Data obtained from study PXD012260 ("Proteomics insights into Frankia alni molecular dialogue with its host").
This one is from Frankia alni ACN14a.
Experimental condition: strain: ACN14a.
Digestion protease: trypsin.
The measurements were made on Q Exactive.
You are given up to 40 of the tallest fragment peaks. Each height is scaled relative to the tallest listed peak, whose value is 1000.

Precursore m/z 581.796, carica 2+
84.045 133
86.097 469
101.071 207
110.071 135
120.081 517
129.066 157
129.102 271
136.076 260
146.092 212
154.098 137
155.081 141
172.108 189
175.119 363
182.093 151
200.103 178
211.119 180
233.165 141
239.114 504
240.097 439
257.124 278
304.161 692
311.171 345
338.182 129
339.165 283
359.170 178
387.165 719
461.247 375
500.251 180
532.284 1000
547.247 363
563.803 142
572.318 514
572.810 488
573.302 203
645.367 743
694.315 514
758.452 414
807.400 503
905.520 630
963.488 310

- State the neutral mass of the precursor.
  1161.577 Da, the result of (m/z minus 1.00728) times 2.

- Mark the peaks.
  175.12: y1; 304.16: y2; 547.25: y5; 694.32: y6; 807.40: y7; 963.49: y9; 200.10: b2; 257.12: b3; 182.09: b2-H2O; 239.11: b3-H2O; 240.10: b3-NH3; 338.18: b4-H2O; 339.17: b4-NH3; 101.07: a1; 172.11: a2; 129.07: internal AG; 84.05: imm(E-H2O); 86.10: imm(L/I); 120.08: imm(F)

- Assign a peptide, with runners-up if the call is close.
  QAGVLFGADER - high

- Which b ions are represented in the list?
  b2 and b3.

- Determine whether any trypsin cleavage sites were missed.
  None present.

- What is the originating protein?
  Neutral metalloproteinase (FRAAL4610, Q0RGY3), residues 344 to 354.

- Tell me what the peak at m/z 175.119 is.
  Peak at m/z 175.119, assigned y1: the last residue (R), charge 1+.